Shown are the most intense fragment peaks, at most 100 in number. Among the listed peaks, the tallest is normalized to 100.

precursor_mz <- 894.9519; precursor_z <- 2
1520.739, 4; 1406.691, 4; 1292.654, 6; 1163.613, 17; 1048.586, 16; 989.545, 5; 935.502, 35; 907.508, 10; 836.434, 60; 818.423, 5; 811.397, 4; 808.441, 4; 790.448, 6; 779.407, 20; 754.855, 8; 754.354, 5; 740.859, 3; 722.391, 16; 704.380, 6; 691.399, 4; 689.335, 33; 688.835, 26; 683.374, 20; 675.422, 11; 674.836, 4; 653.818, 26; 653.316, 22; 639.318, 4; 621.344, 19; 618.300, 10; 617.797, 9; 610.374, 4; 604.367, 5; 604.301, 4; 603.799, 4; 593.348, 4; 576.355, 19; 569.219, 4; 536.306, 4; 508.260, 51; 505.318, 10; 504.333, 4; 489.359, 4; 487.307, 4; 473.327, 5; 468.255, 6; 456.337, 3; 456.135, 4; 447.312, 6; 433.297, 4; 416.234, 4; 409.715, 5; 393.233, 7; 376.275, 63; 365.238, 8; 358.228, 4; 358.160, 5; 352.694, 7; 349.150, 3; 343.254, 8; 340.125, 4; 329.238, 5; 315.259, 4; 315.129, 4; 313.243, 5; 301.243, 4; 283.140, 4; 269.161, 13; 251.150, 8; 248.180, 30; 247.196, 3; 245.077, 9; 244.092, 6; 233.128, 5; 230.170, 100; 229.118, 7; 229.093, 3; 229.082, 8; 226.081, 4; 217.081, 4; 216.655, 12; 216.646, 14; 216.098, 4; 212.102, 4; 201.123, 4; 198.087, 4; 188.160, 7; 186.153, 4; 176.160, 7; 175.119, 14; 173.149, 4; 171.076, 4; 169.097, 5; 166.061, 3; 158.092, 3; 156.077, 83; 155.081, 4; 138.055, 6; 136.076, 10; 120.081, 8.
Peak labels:
156.077  y1
269.161  y2
393.233  b1
508.260  b2
621.344  b3
722.391  b4
836.434  b5
935.502  b6
1048.586  b7
1163.613  b8
1292.654  b9
1406.691  b10
1520.739  b11
251.150  y2-H2O
704.380  b4-H2O
818.423  b5-H2O
365.238  a1
593.348  a3
808.441  a5
907.508  a6
358.160  internal LDE
136.076  imm. Y
230.170  whole tag
Peptide candidates: {"[+229.1629]-YDITNVLDENNLH": 0.99}
Modifications: a TMT 6/10/11-plex tag on the N-terminus | Elemental formula: C75[13C]4H122N19[15N]O27 | Calculated mass: 1787.8893 Da | Matched intensity: 44% | Bond coverage: 12 of 12 | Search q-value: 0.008 | Source protein: Hemocyanin type 1 (A0A7R6RYX0) | Position in protein: 1210-1222 | Termini: one end was not made by the enzyme | Order taken from the database: none

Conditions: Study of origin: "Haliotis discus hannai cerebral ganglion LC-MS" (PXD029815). Organism: Haliotis discus hannai. Recorded for this sample: run type: fraction series; material: cerebral ganglion; time of day: 00:00 (group D) and 12:00 (group L) mixed in TMT set. Proteolytic enzyme: trypsin. Peptides were fragmented with HCD and the spectra were recorded on LTQ FT.